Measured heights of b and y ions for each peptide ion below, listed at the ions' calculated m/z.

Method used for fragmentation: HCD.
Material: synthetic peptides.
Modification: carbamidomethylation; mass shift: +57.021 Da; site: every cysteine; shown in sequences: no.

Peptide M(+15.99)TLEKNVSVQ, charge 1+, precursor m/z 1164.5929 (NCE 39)
147.076 | 12 [y1]
246.145 | 5 [y2]
249.090 | 100 [b2]
362.174 | 42 [b3]
491.217 | 15 [b4]
619.312 | 3 [b5]
674.383 | 4 [y6]
733.355 | 11 [b6]
832.423 | 2 [b7]

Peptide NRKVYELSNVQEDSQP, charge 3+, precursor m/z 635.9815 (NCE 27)
116.071 | 100 [y1]
244.129 | 3 [y2]
271.151 | 3 [b2]
498.315 | 5 [b4]
552.793 | 24 [b9++]
602.328 | 32 [b10++]
666.357 | 49 [b11++]
730.878 | 22 [b12++]
788.392 | 64 [b13++]
790.421 | 6 [b6]
831.908 | 31 [b14++]
895.937 | 57 [b15++]
896.447 | 61 [y15++]
903.505 | 5 [b7]
1203.648 | 7 [b10]
1331.707 | 4 [b11]

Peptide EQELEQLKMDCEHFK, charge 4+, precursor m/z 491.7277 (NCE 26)
147.113 | 30 [y1]
258.108 | 27 [b2]
294.181 | 19 [y2]
360.660 | 40 [y5++]
403.191 | 9 [y9+++]
418.174 | 7 [y6++]
431.240 | 18 [y3]
445.878 | 43 [y10+++]
488.892 | 62 [y11+++]
526.587 | 94 [y12+++]
547.742 | 64 [y8++]
560.283 | 7 [y4]
569.601 | 22 [y13+++]
604.284 | 83 [y9++]
668.313 | 88 [y10++]
720.313 | 10 [y5]
732.834 | 100 [y11++]
789.376 | 9 [y12++]
835.340 | 21 [y6]
966.381 | 18 [y7]

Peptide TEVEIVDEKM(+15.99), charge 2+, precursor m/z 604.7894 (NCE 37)
166.053 | 30 [y1]
231.098 | 100 [b2]
294.148 | 27 [y2]
330.166 | 14 [b3]
423.191 | 19 [y3]
459.209 | 9 [b4]
522.266 | 2 [b9++]
538.218 | 19 [y4]
554.266 | 3 [y9++]
572.293 | 1 [b5]
637.286 | 16 [y5]
750.370 | 11 [y6]
879.413 | 6 [y7]
978.481 | 3 [y8]
1043.526 | 3 [b9]
1107.524 | 1 [y9]

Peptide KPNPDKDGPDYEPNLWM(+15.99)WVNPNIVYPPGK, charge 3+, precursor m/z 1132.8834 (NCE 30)
147.113 | 2 [y1]
204.134 | 3 [y2]
226.155 | 5 [b2]
301.187 | 19 [y3]
340.198 | 4 [b3]
398.240 | 100 [y4]
532.754 | 1 [b10++]
552.278 | 6 [b5]
561.303 | 12 [y5]
660.372 | 1 [y6]
678.807 | 4 [b12++]
680.373 | 2 [b6]
773.456 | 1 [y7]
784.355 | 4 [b14++]
795.400 | 5 [b7]
840.897 | 4 [b15++]
852.421 | 2 [b8]
933.936 | 2 [b16++]
984.551 | 9 [y9]
1007.454 | 3 [b17++]
1064.501 | 4 [b10]
1098.594 | 7 [y10]
1197.663 | 3 [y11]
1227.564 | 3 [b11]
1356.607 | 10 [b12]
1530.777 | 2 [y13]
1680.786 | 1 [b15]

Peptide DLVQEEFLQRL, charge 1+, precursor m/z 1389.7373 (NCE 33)
229.118 | 16 [b2]
288.203 | 11 [y2]
328.187 | 19 [b3]
416.262 | 13 [y3]
456.245 | 13 [b4]
529.346 | 10 [y4]
585.288 | 24 [b5]
676.414 | 68 [y5]
714.330 | 34 [b6]
805.457 | 55 [y6]
861.399 | 31 [b7]
934.499 | 8 [y7]
974.483 | 14 [b8]
1062.558 | 6 [y8]
1102.542 | 4 [b9]
1161.626 | 18 [y9]
1258.643 | 23 [b10]
1274.710 | 100 [y10]

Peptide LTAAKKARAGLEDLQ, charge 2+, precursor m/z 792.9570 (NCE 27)
147.076 | 25 [y1]
215.139 | 6 [b2]
260.160 | 10 [y2]
286.176 | 10 [b3]
357.213 | 14 [b4]
375.187 | 2 [y3]
485.308 | 5 [b5]
504.230 | 3 [y4]
541.346 | 3 [b11++]
605.867 | 19 [b12++]
613.403 | 8 [b6]
614.854 | 10 [y11++]
650.373 | 10 [y12++]
663.380 | 92 [b13++]
674.336 | 2 [y6]
684.440 | 6 [b7]
685.891 | 19 [y13++]
719.922 | 100 [b14++]
736.415 | 15 [y14++]
745.373 | 6 [y7]
840.541 | 7 [b8]
901.474 | 8 [y8]
911.578 | 5 [b9]
968.600 | 2 [b10]
972.511 | 25 [y9]
1081.684 | 5 [b11]
1100.606 | 35 [y10]
1210.727 | 5 [b12]
1228.701 | 10 [y11]
1299.738 | 5 [y12]
1325.754 | 10 [b13]
1370.775 | 4 [y13]
1438.838 | 7 [b14]

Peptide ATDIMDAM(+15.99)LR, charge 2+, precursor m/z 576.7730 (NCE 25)
173.092 | 19 [b2]
175.119 | 5 [y1]
288.119 | 47 [b3]
288.203 | 4 [y2]
376.675 | 4 [y6++]
401.203 | 19 [b4]
433.217 | 4 [y7++]
435.238 | 5 [y3]
490.731 | 1 [y8++]
506.276 | 17 [y4]
532.244 | 5 [b5]
541.254 | 5 [y9++]
621.302 | 56 [y5]
647.271 | 2 [b6]
718.308 | 1 [b7]
752.343 | 100 [y6]
865.343 | 1 [b8]
865.427 | 21 [y7]
980.454 | 38 [y8]

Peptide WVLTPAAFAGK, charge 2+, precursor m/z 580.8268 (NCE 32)
147.113 | 1 [y1]
204.134 | 6 [y2]
275.171 | 11 [y3]
286.155 | 52 [b2]
331.187 | 10 [y7++]
381.711 | 1 [y8++]
399.239 | 7 [b3]
422.240 | 17 [y4]
493.277 | 12 [y5]
500.287 | 4 [b4]
564.314 | 5 [y6]
661.367 | 96 [y7]
762.414 | 40 [y8]
875.499 | 100 [y9]
974.567 | 18 [y10]

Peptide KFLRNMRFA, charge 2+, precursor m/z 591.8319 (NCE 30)
237.123 | 21 [y2]
454.250 | 14 [y7++]
473.774 | 100 [b7++]
527.784 | 21 [y8++]
547.308 | 36 [b8++]
638.308 | 15 [y5]
790.439 | 9 [b6]
1054.562 | 13 [y8]

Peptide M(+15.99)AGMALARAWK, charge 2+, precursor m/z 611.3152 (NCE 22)
147.113 | 58 [y1]
219.080 | 79 [b2]
276.101 | 46 [b3]
333.192 | 32 [y2]
404.229 | 17 [y3]
407.142 | 34 [b4]
445.223 | 12 [b9++]
478.179 | 29 [b5]
502.279 | 50 [y9++]
537.797 | 8 [y10++]
538.262 | 35 [b10++]
560.330 | 31 [y4]
591.263 | 21 [b6]
631.367 | 65 [y5]
662.300 | 10 [b7]
744.452 | 61 [y6]
815.489 | 100 [y7]
818.401 | 12 [b8]
889.438 | 38 [b9]
946.529 | 26 [y8]
1003.551 | 80 [y9]
1074.588 | 13 [y10]
1075.518 | 54 [b10]

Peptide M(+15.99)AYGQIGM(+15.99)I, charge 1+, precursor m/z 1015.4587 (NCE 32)
219.080 | 66 [b2]
279.137 | 34 [y2]
336.159 | 41 [y3]
382.143 | 100 [b3]
439.165 | 28 [b4]
449.243 | 37 [y4]
567.223 | 76 [b5]
577.301 | 7 [y5]
634.323 | 16 [y6]
680.307 | 29 [b6]
737.329 | 10 [b7]
797.386 | 13 [y7]
884.364 | 4 [b8]

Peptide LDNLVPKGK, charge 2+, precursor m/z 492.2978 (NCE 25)
147.113 | 5 [y1]
204.134 | 7 [y2]
229.118 | 28 [b2]
321.221 | 1 [y6++]
332.229 | 3 [y3]
343.161 | 36 [b3]
378.242 | 32 [y7++]
429.282 | 100 [y4]
435.756 | 19 [y8++]
456.245 | 25 [b4]
528.350 | 56 [y5]
555.314 | 15 [b5]
641.434 | 18 [y6]
755.477 | 40 [y7]
837.483 | 3 [b8]
870.504 | 23 [y8]

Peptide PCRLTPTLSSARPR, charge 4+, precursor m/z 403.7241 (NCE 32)
175.119 | 6 [y1]
207.600 | 5 [b3++]
258.091 | 1 [b2]
264.142 | 5 [b4++]
272.172 | 5 [y2]
293.675 | 2 [y5++]
314.665 | 11 [b5++]
328.858 | 18 [y9+++]
337.191 | 11 [y6++]
363.192 | 2 [b6++]
393.733 | 25 [y7++]
413.716 | 3 [b7++]
414.192 | 5 [b3]
428.273 | 1 [y3]
444.257 | 40 [y8++]
452.269 | 6 [y12+++]
470.258 | 1 [b8++]
479.926 | 1 [b13+++]
492.783 | 96 [y9++]
505.612 | 100 [y13+++]
513.774 | 1 [b9++]
527.276 | 3 [b4]
543.307 | 5 [y10++]
586.342 | 2 [y5]
599.849 | 3 [y11++]
628.324 | 7 [b5]
670.859 | 1 [b12++]
673.374 | 4 [y6]
786.458 | 2 [y7]
826.424 | 1 [b7]
887.506 | 1 [y8]